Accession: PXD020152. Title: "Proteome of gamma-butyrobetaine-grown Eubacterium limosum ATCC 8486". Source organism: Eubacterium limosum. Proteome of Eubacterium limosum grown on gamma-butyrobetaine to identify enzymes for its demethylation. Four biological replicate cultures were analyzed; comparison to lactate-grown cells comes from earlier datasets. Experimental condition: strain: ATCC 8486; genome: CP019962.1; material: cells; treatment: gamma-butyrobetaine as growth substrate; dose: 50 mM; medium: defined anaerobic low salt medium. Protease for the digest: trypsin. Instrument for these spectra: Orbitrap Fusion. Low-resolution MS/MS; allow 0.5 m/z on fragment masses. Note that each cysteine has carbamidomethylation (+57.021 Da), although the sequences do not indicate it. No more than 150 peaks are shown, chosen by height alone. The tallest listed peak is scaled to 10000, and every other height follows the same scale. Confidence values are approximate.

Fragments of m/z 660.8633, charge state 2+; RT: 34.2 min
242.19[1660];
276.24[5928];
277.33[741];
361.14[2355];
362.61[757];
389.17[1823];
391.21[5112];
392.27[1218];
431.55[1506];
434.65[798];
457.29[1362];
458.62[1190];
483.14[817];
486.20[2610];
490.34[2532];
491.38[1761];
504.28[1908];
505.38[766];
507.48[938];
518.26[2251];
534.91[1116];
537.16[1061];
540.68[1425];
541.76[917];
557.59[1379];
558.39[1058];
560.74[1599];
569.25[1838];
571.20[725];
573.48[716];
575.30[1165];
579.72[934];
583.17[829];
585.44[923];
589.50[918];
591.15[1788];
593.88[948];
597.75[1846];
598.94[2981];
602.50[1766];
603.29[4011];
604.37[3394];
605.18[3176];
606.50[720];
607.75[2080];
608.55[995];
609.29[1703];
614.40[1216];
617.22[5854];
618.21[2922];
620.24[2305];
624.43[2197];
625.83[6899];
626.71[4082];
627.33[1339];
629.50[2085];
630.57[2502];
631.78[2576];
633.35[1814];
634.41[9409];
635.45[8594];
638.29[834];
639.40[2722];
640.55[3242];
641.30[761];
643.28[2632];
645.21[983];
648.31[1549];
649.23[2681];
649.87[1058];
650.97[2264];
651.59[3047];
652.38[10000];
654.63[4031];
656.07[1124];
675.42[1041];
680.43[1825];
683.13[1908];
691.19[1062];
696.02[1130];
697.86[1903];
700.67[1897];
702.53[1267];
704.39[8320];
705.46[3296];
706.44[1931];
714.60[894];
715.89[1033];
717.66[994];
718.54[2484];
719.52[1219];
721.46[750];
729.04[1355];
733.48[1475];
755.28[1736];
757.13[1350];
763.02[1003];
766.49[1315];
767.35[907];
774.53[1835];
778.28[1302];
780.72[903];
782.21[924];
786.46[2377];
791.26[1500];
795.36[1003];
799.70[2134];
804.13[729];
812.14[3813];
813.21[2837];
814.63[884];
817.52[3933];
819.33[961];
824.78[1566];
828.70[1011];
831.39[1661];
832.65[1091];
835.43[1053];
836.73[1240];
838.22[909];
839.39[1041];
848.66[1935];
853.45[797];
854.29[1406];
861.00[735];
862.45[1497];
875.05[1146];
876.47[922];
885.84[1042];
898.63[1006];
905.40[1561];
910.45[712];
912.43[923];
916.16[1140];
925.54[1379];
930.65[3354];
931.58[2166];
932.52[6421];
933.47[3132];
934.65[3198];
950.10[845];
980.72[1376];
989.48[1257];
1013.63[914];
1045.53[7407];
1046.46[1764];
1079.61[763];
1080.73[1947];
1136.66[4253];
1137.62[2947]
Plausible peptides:
* LAGFDITLVDTR: almost certain
Elemental formula: C59H97N15O19
Precursor error: +2.7 ppm
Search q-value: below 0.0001
Peak identities:
y6 704.39
b10 1045.53
y8 932.52
y2 276.24
b6 617.22
y3 391.21
y10 1136.66
y5 603.29
y7 817.52
b9 930.65
y6 13C 705.46
y8 13C 933.47
parent-H2O++ 651.59
y10 13C 1137.62
b6 13C 618.21
b5-H2O 486.20
y4 490.34
b9 13C 931.58
b5 504.28
b4 389.17
b10 13C 1046.46
b8 831.39
b3 242.19
y3 13C 392.27
b5 13C 505.38
y9 1079.61